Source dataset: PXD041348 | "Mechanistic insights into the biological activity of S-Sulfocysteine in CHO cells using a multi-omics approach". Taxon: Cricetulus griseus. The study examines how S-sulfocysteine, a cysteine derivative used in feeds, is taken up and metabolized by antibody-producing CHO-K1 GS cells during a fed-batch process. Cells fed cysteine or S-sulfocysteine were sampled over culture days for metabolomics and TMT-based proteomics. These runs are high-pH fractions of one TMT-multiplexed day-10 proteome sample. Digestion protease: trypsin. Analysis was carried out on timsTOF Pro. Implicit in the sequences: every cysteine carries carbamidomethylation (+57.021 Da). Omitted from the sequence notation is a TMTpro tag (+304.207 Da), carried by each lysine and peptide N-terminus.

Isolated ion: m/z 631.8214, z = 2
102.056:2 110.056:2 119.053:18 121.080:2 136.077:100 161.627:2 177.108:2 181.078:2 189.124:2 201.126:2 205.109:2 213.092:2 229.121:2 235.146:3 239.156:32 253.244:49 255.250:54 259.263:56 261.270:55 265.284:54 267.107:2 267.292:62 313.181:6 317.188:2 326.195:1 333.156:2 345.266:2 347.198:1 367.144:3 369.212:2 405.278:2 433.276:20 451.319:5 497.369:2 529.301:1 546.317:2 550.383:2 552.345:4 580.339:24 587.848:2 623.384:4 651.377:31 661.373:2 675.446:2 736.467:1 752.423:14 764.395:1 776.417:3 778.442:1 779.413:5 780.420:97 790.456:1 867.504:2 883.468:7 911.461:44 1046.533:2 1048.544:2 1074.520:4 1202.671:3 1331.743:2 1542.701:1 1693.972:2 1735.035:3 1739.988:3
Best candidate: QFAEMYVA [very strong]
PTMs: only the fixed ones
Monoisotopic mass: 1261.6338 Da
Precursor mass error: -4.4 ppm
Matched intensity: 43%
Peptide ends: one end was not made by the enzyme
Residues the ladder does not order: V7-A8
Fragment assignments:
m/z 189.12: y2
m/z 433.28: b1
m/z 580.34: b2
m/z 651.38: b3
m/z 780.42: b4
m/z 911.46: b5
m/z 1074.52: b6
m/z 405.28: a1
m/z 552.35: a2
m/z 623.38: a3
m/z 752.42: a4
m/z 883.47: a5
m/z 1046.53: a6
m/z 102.06: imm E
m/z 136.08: imm Y